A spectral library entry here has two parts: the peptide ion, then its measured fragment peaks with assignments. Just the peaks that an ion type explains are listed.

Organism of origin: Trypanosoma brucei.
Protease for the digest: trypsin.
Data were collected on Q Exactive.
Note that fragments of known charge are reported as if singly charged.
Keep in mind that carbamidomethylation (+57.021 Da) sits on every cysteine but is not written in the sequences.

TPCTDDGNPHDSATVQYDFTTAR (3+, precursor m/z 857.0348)
110.072=237 Imm-H
120.081=36 Imm-F
133.043=402 Imm-C(cam)
136.076=136 Imm-Y
171.113=554 a2
175.119=157 y1
181.098=27 b2-H2O
199.108=240 b2
201.125=28 int TV
212.103=48 int NP
230.096=44 int PC-CO
234.090=37 int CT-CO
235.118=93 int PH
258.091=234 int PC
262.086=31 int CT
347.203=51 y3
350.146=62 int PHD
359.138=137 b3
448.249=60 y4
474.165=63 int PCTD
492.236=50 y8-H2O++
575.209=32 b5
589.193=42 int PCTDD
595.319=618 y5
710.350=313 y6
726.275=255 b14-H2O++
806.367=57 y14++
823.354=266 y22+++
851.373=55 prec-NH3+++
861.305=121 b8
873.410=861 y7
1001.456=999 y8
1055.462=114 y19++
1097.473=38 y20-NH3++
1100.535=362 y9
1105.981=320 y20++
1185.983=284 y21++
1201.583=316 y10
1210.437=293 b11
1272.623=52 y11
1350.506=380 b13-H2O
1359.648=441 y12
1474.672=450 y13
1708.792=657 y15
1879.851=79 y17
2353.981=158 y21-NH3
Chance of being right: 0.99

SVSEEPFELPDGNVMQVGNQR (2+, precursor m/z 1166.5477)
120.081=29 Imm-F
159.113=42 a2
175.120=44 y1
187.108=50 b2
189.087=12 int SE-CO
199.072=13 int SE-H2O
217.082=72 int SE
217.134=63 int PF-CO
245.129=91 int PF
256.130=24 b3-H2O
259.093=11 int EE
277.119=45 int FE
303.177=23 y2
328.115=18 int SEE-H2O
346.125=117 int SEE
374.171=258 int EPF
385.173=52 b4-H2O
390.203=18 int FEL
474.244=185 y4
487.257=153 int PFEL
503.218=16 int EEPF
514.213=19 b5-H2O
532.222=44 b5
573.313=87 y5
600.290=10 y11-H2O++
701.376=72 y6
776.343=10 b7
832.404=110 y7
887.386=19 b8-H2O
905.387=21 b8
931.477=24 y8
1018.465=29 b9
1102.546=174 y10
1217.579=18 y11
1297.591=35 y12-NH3
1314.625=999 y12
1427.712=114 y13
1800.868=94 y16
Chance of being right: 0.99

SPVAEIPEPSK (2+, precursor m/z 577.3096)
102.056=201 Imm-E
129.103=733 y1-H2O
130.087=238 y1-NH3
143.118=135 int VA-CO
147.113=364 y1
157.098=476 a2
169.133=221 int PV-CO
171.113=167 int VA
173.092=134 int AE-CO
183.149=36 int IP-CO
185.092=737 b2
197.129=196 int PV
201.087=71 int AE
211.145=26 int IP
227.103=58 int PE
234.144=33 y2
266.150=117 b3-H2O
268.164=48 int PVA
284.160=277 b3
300.155=86 int VAE
313.188=26 y3-H2O
327.201=38 a4
331.198=886 y3
355.198=126 b4
484.238=230 b5
533.789=126 y10++
539.279=25 y5-H2O
557.295=999 y5
569.328=25 a6
597.320=35 b6
670.375=200 y6
781.404=44 y7-H2O
799.416=205 y7
870.460=870 y8
969.529=218 y9
Chance of being right: 0.99

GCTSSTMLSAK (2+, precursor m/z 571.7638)
101.107=41 Imm-K
129.103=999 y1-H2O
130.086=420 y1-NH3
147.113=522 y1
190.065=126 a2
200.140=78 y2-H2O
201.124=55 y2-NH3
218.059=268 b2
218.150=104 y2
305.182=322 y3
418.264=118 y4
549.308=73 y5
650.352=126 y6
737.389=270 y7
824.418=363 y8
925.466=701 y9
Chance of being right: 0.99